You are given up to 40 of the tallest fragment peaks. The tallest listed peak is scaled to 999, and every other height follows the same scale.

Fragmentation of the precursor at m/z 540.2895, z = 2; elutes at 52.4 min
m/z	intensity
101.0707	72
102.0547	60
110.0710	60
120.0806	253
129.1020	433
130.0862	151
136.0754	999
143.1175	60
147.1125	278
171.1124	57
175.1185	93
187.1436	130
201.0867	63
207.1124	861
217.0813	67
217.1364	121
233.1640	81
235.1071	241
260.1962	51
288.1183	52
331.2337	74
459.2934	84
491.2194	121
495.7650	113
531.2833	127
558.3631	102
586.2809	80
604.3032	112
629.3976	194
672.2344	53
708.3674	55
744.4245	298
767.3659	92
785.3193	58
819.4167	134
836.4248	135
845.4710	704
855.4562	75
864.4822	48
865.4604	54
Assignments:
mz,ion
147.1125,y(1) +K
260.1962,y(2) +I
331.2337,y(3) +A
459.2934,y(4) +Q
558.3631,y(5) +V
629.3976,y(6) +A
744.4245,y(7) +D
845.4710,y(8) +T
235.1071,b(2) +AY
129.1020,y(1)-H2O
130.0862,y(1)-NH3
495.7650,y(9)-H2O^2
207.1124,a(2)
531.2833,precursor-H2O^2
143.1175,internal AV-CO
171.1124,internal AV
217.0813,internal TD
288.1183,internal TDA
101.0707,immonium Q
136.0754,immonium Y
Putative IDs:
- AYTDAVQAIK - 99%
Modifications: none; Theoretical neutral mass: 1078.5659 Da; Mass error: -1.3 ppm; Bond coverage: 8 of 9; Precursor neutral mass: 1078.564 Da

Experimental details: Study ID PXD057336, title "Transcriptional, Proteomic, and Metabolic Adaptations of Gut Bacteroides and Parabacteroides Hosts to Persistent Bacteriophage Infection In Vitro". The peptides come from proteins digested with trypsin. Setup: Orbitrap Exploris 480, HCD.